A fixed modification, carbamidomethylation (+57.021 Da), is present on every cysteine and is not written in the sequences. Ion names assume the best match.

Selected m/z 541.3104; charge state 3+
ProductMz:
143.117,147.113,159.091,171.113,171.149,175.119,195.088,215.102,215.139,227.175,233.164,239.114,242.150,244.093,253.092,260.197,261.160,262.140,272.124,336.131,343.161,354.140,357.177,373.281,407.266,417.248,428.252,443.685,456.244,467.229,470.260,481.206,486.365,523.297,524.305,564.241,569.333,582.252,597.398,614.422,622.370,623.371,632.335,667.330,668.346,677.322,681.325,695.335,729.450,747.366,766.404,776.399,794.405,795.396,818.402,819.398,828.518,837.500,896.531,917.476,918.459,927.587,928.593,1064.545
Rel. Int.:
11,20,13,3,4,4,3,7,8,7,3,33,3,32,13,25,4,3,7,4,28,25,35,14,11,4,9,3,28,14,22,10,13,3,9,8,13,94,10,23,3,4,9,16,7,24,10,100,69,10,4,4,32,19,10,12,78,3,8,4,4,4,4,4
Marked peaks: {"y1 +K": 147.113, "y2 +L": 260.197, "y3 +I": 373.281, "y4 +L": 486.365, "y5 +Q": 614.422, "y6 +D": 729.450, "y7 +V": 828.518, "y8 +V": 927.587, "b2 +TH": 239.114, "b3 +D": 354.140, "b4 +I": 467.229, "b5 +D": 582.252, "b6 +L": 695.335, "b7 +V": 794.405, "y5-NH3": 597.398, "b3-H2O": 336.131, "b5-H2O": 564.241, "b6-H2O": 677.322, "b7-H2O": 776.399, "a7": 766.404, "internal-VD": 215.102, "internal-LI": 227.175, "internal-QL": 242.150, "internal-DQ": 244.093, "internal-HD": 253.092, "internal-VDQ": 343.161, "internal-DQL": 357.177, "internal-VDQL": 456.244, "internal-DQLI": 470.260, "internal-HDID": 481.206, "y8 13C": 928.593}
Candidate: THDIDLVVDQLILK (near certain)
Elemental formula: C73H124N18O23
Precursor mass error: +0.4 ppm
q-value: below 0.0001
Measured neutral mass: 1620.909 Da

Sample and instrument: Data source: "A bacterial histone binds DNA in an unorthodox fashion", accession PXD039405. Experimental condition: organism: Bdellovibrio bacteriovorus; material: cells; extract: whole cell extract; method: Q Exactive, HCD, 120 min gradient. Proteins were digested with trypsin. The peptide ions were fragmented by HCD.